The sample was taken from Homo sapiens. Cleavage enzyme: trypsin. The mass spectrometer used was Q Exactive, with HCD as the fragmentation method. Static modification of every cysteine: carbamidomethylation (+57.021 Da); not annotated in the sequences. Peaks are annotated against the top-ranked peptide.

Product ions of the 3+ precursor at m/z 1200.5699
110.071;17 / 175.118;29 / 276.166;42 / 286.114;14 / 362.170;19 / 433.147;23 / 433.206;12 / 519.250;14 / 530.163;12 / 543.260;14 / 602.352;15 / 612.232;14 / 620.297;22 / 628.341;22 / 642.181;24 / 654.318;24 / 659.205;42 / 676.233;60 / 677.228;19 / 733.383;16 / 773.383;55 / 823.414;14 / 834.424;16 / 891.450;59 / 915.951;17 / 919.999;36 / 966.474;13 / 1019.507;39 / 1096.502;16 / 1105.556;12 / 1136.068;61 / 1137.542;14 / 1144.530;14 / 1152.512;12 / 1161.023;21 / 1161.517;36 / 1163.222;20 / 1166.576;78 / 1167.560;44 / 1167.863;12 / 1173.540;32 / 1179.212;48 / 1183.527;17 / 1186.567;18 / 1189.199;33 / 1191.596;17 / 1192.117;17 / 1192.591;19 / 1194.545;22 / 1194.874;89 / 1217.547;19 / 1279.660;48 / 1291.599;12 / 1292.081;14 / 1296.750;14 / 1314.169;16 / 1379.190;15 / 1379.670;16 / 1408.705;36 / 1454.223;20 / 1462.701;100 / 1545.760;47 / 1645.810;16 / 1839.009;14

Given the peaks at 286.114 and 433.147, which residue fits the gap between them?
The gap amounts to 147.033; the matching residue is methionine (M) with oxidation at residue mass 147.035.

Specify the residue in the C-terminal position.
R, arginine.

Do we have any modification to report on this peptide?
Yes, specifically oxidation on M4.

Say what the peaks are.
[(1194.874, "prec-NH3 3+"), (1166.576, "y10"), (1136.068, "y19 2+"), (676.233, "b6"), (891.450, "y8"), (773.383, "y13 2+"), (1279.660, "y11"), (1545.760, "y13"), (276.166, "y2"), (659.205, "b6-NH3"), (1019.507, "y9"), (1408.705, "y12"), (1161.517, "b20 2+ isotope"), (175.118, "y1"), (654.318, "internal-PAENNK"), (433.147, "b4"), (620.297, "y5"), (1194.545, "prec-H2O 3+"), (1161.023, "b20 2+"), (1454.223, "y25-NH3 2+"), (1217.547, "b21 2+"), (110.071, "Imm-H"), (1191.596, "y20-NH3 2+"), (915.951, "y15 2+"), (1096.502, "b19 2+"), (834.424, "y7"), (1314.169, "y22 2+"), (733.383, "y6"), (519.250, "y4"), (286.114, "b3"), (612.232, "b6-CH4SO"), (966.474, "y16 2+"), (530.163, "b5-NH3")]

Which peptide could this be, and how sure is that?
NGNM(+15.99)NEPAENNKPELTWVHEIFQGTLTNETR
Conf.: 0.99
Other possibilities: -

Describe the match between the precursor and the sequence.
The computed m/z is 1200.5655; the error is therefore +3.7 ppm.

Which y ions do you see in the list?
y1, y2, y4, y5, y6, y7, y8, y9, y10, y11, y12, y13, y15, y16, y19 and y22.

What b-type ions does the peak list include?
b3, b4, b6, b19, b20 and b21.